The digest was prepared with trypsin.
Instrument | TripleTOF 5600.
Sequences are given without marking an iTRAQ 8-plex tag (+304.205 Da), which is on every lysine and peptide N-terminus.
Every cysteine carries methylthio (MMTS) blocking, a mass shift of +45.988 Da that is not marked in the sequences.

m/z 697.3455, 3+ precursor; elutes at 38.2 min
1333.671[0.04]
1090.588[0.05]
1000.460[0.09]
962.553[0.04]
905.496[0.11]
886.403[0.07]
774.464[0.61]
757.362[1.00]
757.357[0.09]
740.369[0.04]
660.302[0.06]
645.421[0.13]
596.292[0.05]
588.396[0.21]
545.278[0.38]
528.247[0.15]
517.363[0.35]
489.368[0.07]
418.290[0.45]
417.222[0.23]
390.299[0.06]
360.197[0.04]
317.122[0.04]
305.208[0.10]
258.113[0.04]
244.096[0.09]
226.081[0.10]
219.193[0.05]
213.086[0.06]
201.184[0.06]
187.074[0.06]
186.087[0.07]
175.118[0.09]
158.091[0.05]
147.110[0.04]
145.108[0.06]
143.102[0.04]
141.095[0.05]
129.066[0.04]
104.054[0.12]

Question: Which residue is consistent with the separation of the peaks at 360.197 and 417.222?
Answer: The observed gap, 57.025, agrees with the residue mass of glycine (G), 57.021.

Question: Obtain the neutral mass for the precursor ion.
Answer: Multiplying (m/z − 1.00728) by 3 gives a neutral mass of 2089.015 Da.

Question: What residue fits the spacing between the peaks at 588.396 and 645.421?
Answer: Observed difference: 57.025. Matching residue: glycine (G). Residue mass: 57.021.

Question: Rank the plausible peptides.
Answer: LVAGEMGQNEPDQGGQR
How sure: 0.99
Other possibilities: none found

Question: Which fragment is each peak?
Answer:
m/z 104.054: immonium M
m/z 129.066: AG internal
m/z 158.091: y1-NH3
m/z 175.118: y1
m/z 186.087: GQ internal
m/z 213.086: PD internal
m/z 360.197: y3
m/z 390.299: a1
m/z 417.222: y4
m/z 418.290: b1
m/z 489.368: a2
m/z 517.363: b2
m/z 528.247: y5-NH3
m/z 545.278: y5
m/z 588.396: b3
m/z 645.421: b4
m/z 660.302: y6
m/z 757.357: y7
m/z 774.464: b5
m/z 886.403: y8
m/z 905.496: b6
m/z 1000.460: y9
m/z 1090.588: b8
m/z 1333.671: b10

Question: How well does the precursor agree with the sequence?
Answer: Referenced to the computed m/z of 697.3461, the error is -0.9 ppm.